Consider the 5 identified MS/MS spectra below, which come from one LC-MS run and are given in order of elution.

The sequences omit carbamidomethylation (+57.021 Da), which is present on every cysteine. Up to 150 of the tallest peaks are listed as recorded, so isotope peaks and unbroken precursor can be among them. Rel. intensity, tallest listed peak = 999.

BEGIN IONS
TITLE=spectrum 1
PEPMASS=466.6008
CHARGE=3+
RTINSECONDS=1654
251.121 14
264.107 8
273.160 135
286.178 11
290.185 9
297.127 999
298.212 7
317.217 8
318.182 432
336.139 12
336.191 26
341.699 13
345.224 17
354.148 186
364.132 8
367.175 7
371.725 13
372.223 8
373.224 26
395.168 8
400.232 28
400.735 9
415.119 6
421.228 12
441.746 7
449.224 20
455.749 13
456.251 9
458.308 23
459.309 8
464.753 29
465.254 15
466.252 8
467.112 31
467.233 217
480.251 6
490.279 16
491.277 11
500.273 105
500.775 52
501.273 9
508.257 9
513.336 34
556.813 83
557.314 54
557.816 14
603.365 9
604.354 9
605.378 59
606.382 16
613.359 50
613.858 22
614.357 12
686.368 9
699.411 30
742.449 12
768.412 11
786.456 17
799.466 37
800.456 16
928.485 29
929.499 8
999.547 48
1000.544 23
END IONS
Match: TALLAEGHFLIGR - confident, 99%
Modifications: none
Monoisotopic mass: 1396.7827 Da
Marked peaks: 500.273 y9++, 556.813 y10++, 605.378 y5+, 557.314 y10++ iso1, 500.775 y9++ iso1, 613.359 y11++, 999.547 y9+, 799.466 y7+, 464.753 y8++, 928.485 y8+, 400.232 y7++, 458.308 y4+, 1000.544 y9+ iso1, 613.858 y11++ iso1, 345.224 y3+, 606.382 y5+ iso1, 465.254 y8++ iso1, 557.816 y10++ iso2, 371.725 y6++, 455.749 y8-H2O++, 614.357 y11++ iso2, 742.449 y6+, 286.178 b3+, 400.735 y7++ iso1, 604.354 y11-H2O++, 501.273 y9++ iso2, 456.251 y8-H2O++ iso1, 395.168 int. AEGH, 372.223 y6++ iso1, 459.309 y4+ iso1, 298.212 int. ALL

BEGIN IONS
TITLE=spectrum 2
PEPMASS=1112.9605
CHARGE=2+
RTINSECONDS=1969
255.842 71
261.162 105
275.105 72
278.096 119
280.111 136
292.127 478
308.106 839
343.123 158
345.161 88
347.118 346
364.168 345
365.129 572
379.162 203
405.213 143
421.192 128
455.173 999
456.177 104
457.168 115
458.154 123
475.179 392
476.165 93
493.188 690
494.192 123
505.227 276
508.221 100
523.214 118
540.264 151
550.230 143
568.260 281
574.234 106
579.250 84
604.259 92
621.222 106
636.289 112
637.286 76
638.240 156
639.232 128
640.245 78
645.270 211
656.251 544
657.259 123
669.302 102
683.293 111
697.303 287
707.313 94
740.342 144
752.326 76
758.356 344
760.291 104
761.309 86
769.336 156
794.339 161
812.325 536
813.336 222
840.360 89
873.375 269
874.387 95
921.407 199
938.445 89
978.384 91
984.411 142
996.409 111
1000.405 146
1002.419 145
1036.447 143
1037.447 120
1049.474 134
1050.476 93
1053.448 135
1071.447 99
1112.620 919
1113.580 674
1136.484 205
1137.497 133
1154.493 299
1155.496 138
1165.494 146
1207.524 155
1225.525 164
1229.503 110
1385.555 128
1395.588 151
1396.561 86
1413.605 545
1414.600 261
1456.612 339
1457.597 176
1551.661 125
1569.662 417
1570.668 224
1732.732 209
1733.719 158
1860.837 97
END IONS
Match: FCFIEDPSGTACALYQSGSD - confident, 99%
Modifications: only the fixed ones
Monoisotopic mass: 2223.9089 Da
Marked peaks: 455.173 b3+, 308.106 b2+, 493.188 y5+, 365.129 y4+, 1413.605 y14+, 656.251 y6+, 812.325 b6+, 292.127 int. YQ, 1569.662 b14+, 475.179 y5-H2O+, 347.118 y4-H2O+, 1456.612 b13+, 1154.493 b10+, 697.303 b5+, 568.260 b4+, 505.227 int. FIED, 1414.600 y14+ iso1, 1570.668 b14+ iso1, 1732.732 b15+, 1136.484 b10-H2O+, 379.162 int. YQS, 1225.525 b11+, 769.336 y7+, 638.240 y6-H2O+, 1207.524 b11-H2O+, 540.264 a4+, 1395.588 y14-H2O+, 1000.405 y9+, 405.213 int. LYQ, 550.230 int. CFIE, 1155.496 b10+ iso1, 280.111 a2+, 1053.448 b9+, 1137.497 b10-H2O+ iso1, 1385.555 b12+, 421.192 int. CFI, 639.232 y6-NH3+, 1551.661 b14-H2O+, 494.192 y5+ iso1, 657.259 y6+ iso1, 278.096 y3+, 996.409 b8+, 1229.503 y12+, 456.177 b3+ iso1, 669.302 a5+, 508.221 int. CALY, 1071.447 y10+, 476.165 y5-NH3+, 978.384 b8-H2O+, 840.360 y8+, 345.161 int. CAL, 1396.561 y14-NH3+

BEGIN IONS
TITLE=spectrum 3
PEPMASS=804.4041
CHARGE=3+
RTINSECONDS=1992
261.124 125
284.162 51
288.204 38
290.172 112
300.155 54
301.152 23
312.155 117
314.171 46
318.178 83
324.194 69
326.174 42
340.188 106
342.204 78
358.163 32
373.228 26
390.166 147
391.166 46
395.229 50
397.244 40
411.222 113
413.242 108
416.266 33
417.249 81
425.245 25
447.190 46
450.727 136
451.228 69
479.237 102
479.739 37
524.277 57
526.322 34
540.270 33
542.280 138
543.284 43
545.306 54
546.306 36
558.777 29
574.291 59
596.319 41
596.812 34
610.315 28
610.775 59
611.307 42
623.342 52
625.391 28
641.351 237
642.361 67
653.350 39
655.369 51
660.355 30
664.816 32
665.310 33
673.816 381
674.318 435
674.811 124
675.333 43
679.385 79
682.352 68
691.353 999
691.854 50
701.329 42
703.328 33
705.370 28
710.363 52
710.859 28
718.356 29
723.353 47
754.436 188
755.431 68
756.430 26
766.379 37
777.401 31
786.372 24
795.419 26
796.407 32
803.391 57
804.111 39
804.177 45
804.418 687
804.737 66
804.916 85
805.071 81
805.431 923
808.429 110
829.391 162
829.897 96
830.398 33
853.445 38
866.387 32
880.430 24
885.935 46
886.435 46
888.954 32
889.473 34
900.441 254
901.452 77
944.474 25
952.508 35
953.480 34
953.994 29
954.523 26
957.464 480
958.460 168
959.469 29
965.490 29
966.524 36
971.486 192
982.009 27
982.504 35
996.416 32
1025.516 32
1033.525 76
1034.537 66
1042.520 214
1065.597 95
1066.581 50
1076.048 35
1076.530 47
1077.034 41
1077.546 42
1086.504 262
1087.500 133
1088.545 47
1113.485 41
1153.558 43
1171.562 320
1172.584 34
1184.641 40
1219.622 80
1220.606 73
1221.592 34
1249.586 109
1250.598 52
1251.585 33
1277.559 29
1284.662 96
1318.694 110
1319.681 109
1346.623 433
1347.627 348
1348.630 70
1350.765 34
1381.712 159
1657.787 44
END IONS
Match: EVLAEVLPDVPYEGPEEEQLR - confident, 99%
Modifications: none
Monoisotopic mass: 2410.1904 Da
Marked peaks: 957.464 y8+, 674.318 y11++ iso1, 1346.623 y11+, 673.816 y11++, 1347.627 y11+ iso1, 1086.504 y9+, 900.441 y7+, 641.351 b6+, 754.436 b7+, 958.460 y8+ iso1, 829.391 y14++, 390.166 int. PYE, 542.280 b5+, 450.727 y7++, 1087.500 y9+ iso1, 312.155 int. PDV, 1249.586 y10+, 413.242 b4+, 479.237 y8++, 829.897 y14++ iso1, 1065.597 b10+, 342.204 b3+, 901.452 y7+ iso1, 1348.630 y11+ iso2, 451.228 y7++ iso1, 324.194 b3-H2O+, 524.277 b5-H2O+, 300.155 int. AEV, 545.306 y4+, 623.342 b6-H2O+, 1250.598 y10+ iso1, 395.229 b4-H2O+, 723.353 y12++, 886.435 y15++ iso1, 447.190 int. PYEG, 391.166 int. PYE iso1, 314.171 int. LAE, 885.935 y15++, 1657.787 y14+, 543.284 b5+ iso1, 326.174 int. LPD, 288.204 y2+, 479.739 y8++ iso1, 966.524 b9+, 546.306 y4+ iso1, 830.398 y14++ iso2, 416.266 y3+, 665.310 y11-NH3++, 664.816 y11-H2O++, 959.469 y8+ iso2, 786.372 y6-NH3+

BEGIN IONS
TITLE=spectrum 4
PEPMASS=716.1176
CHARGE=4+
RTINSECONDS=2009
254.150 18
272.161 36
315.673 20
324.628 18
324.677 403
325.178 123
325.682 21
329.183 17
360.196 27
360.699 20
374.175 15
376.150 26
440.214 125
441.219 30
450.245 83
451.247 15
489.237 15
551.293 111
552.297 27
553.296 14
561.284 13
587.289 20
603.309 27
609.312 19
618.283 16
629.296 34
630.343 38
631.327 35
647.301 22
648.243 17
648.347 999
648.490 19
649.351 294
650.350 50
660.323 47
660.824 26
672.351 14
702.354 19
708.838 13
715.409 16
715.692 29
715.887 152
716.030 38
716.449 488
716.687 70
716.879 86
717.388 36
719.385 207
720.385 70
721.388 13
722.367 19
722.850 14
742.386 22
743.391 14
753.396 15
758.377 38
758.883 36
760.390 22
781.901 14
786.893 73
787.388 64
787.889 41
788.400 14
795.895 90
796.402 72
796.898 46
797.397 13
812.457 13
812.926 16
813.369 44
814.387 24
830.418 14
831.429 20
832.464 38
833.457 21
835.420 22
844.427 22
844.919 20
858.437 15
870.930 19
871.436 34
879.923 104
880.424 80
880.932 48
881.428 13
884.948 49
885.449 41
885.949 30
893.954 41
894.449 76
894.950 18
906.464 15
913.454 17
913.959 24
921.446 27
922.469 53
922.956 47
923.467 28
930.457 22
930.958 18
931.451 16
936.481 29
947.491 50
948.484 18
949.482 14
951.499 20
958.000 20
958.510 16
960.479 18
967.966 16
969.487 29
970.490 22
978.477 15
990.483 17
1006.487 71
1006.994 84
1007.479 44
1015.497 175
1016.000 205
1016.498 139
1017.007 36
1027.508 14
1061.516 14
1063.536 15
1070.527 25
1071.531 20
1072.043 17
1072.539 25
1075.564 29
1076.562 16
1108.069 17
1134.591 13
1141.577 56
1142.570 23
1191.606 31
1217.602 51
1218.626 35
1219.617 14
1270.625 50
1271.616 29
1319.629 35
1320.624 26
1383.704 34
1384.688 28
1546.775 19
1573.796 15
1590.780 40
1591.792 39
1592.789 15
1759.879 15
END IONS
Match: LGTPDYLEATRPEFPVGADLAPTGFAR - confident, 99%
Modifications: none
Monoisotopic mass: 2860.4396 Da
Marked peaks: 648.347 y6+, 324.677 y6++, 649.351 y6+ iso1, 719.385 y7+, 1016.000 b19++ iso1, 1015.497 b19++, 1016.498 b19++ iso2, 440.214 int. PVGAD, 325.178 y6++ iso1, 551.293 y5+, 795.895 b14++, 1006.994 b19-H2O++ iso1, 450.245 y4+, 894.449 b16++ iso1, 786.893 b14-H2O++, 796.402 b14++ iso1, 1006.487 b19-H2O++, 720.385 y7+ iso1, 787.388 b14-H2O++ iso1, 922.469 b17++, 1217.602 b11+, 650.350 y6+ iso2, 947.491 y9+, 884.948 b16-H2O++, 796.898 b14++ iso2, 893.954 b16++, 885.449 b16-H2O++ iso1, 787.889 b14-H2O++ iso2, 1590.780 b14+, 1591.792 b14+ iso1, 630.343 y6-H2O+, 832.464 y8+, 272.161 b3+, 1017.007 b19++ iso3, 631.327 y6-NH3+, 629.296 b6-H2O+, 441.219 int. PVGAD iso1, 885.949 b16-H2O++ iso2, 1075.564 y11+, 360.196 y7++, 552.297 y5+ iso1, 376.150 int. PDY, 913.959 b17-NH3++, 835.420 b15-H2O++, 760.390 b7+, 930.457 y9-NH3+, 844.427 b15++, 647.301 b6+, 742.386 b7-H2O+, 325.682 y6++ iso2, 360.699 y7++ iso1, 315.673 y6-H2O++, 951.499 y18++, 702.354 y7-NH3+, 609.312 b11++, 722.367 b13++, 894.950 b16++ iso2, 254.150 b3-H2O+, 960.479 b9+, 913.454 b17-H2O++, 1108.069 y21++, 1076.562 y11+ iso1, 1063.536 b20-NH3++, 451.247 y4+ iso1, 1592.789 b14+ iso2, 489.237 int. PDYL, 1061.516 b10+, 553.296 int. PVGADL, 743.391 b7-H2O+ iso1, 797.397 b14++ iso3, 721.388 y7+ iso2

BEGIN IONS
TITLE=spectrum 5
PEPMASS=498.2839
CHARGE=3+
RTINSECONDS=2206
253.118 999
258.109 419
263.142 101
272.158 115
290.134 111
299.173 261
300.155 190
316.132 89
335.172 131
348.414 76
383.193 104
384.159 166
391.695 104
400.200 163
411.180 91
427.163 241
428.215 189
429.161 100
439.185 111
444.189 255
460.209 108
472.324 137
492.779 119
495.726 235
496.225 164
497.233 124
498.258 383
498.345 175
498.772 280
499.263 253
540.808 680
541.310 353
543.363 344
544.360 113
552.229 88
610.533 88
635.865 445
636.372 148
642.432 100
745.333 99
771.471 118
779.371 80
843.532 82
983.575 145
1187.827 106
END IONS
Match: ADLLPPDEVAALLR - fairly confident, 90%
Modifications: none
Monoisotopic mass: 1491.8297 Da
Marked peaks: 540.808 y10++, 541.310 y10++ iso1, 543.363 y5+, 300.155 b3+, 472.324 y4+, 771.471 y7+, 272.158 a3+, 439.185 int. PPDE, 642.432 y6+

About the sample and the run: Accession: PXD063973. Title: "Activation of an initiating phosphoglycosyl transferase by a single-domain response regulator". Biological source: Myxococcus xanthus DK 1622. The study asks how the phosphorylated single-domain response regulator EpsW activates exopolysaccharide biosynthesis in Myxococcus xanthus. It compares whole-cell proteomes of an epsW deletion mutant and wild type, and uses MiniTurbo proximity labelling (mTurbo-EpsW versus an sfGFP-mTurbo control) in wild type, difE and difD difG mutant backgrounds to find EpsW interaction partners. Sample details: strain: DK1622 background; material: cells. The proteins were cleaved with trypsin. Precursors were fragmented using HCD; instrument: Orbitrap Exploris 480.